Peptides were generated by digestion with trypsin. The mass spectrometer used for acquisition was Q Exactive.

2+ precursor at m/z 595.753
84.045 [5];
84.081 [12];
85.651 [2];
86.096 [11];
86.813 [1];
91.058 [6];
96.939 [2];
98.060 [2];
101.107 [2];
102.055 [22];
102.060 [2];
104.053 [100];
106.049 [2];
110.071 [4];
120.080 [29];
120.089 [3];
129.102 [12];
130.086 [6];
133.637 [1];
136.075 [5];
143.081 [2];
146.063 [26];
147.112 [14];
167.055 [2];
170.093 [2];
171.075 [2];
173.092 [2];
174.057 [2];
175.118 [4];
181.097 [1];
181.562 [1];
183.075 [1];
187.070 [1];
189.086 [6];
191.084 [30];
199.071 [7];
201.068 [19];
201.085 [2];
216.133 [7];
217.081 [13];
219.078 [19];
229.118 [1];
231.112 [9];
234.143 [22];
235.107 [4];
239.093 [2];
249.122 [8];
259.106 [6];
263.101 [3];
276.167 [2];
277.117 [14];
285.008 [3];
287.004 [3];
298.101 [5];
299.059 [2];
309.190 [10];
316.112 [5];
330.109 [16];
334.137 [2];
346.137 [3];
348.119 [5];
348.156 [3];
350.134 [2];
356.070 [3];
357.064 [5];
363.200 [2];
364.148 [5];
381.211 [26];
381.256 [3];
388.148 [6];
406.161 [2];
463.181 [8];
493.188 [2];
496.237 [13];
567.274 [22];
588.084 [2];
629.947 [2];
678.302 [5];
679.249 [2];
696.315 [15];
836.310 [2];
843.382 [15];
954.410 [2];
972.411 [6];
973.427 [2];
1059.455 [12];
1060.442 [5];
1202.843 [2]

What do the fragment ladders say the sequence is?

The precursor ion (m/z 595.753, charge 2+) has a neutral mass of 1189.491 Da.

y ladder (C-terminus first), start = water + proton (19.018):
y1 147.112: +128.094 = K
y2 234.143: +87.031 = S
y3 381.211: +147.068 = F
y4 496.237: +115.026 = D
y5 567.274: +71.037 = A
y6 696.315: +129.041 = E
y7 843.382: +147.067 = F
y9 1059.455: +216.073 = a gap that may be D + T, or E + S (this step gives no order)
Gap between the last y ion and the whole peptide (MH+): 131.04 = M

We read the b series from the N-terminus, starting from a proton (1.007):
b2 219.078: +218.071 = a gap that may be A + M(+15.99), or M + S (this step gives no order)
b3 348.119: +129.041 = E

Across the two ladders, b 219.078 to the complement of y 1059.455: 87.03 = S

This spectrum was matched to MSEFEADFSK, which has a computed mass of 1189.496 Da.

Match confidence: 99%
Identified fragments:
y1 +K	147.112
y2 +S	234.143
y3 +F	381.211
y4 +D	496.237
y5 +A	567.274
y6 +E	696.315
y7 +F	843.382
y9 +SE	1059.455
b2 +MS	219.078
b3 +E	348.119
y1-H2O	129.102
y1-NH3	130.086
y2-H2O	216.133
y3-H2O	363.200
y6-H2O	678.302
y8-H2O	954.410
b2-H2O	201.068
b3-H2O	330.109
a2	191.084
int EA-CO	173.092
int EA-H2O	183.075
int AD	187.070
int SE-CO	189.086
int SE-H2O	199.071
int EA	201.085
int SE	217.081
int FS	235.107
int EF-CO	249.122
int EF-H2O	259.106
int DF	263.101
int EF	277.117
int EAD-H2O	298.101
int EAD	316.112
int ADF	334.137
int SEF-H2O	346.137
int DFS	350.134
int SEF	364.148
int EFE-H2O	388.148
int EFE	406.161
int FEAD	463.181
int SEFE	493.188
imm(E-H2O)	84.045
imm(K-NH3)	84.081
imm(K)	101.107
imm(E)	102.055
imm(M)	104.053
imm(F)	120.080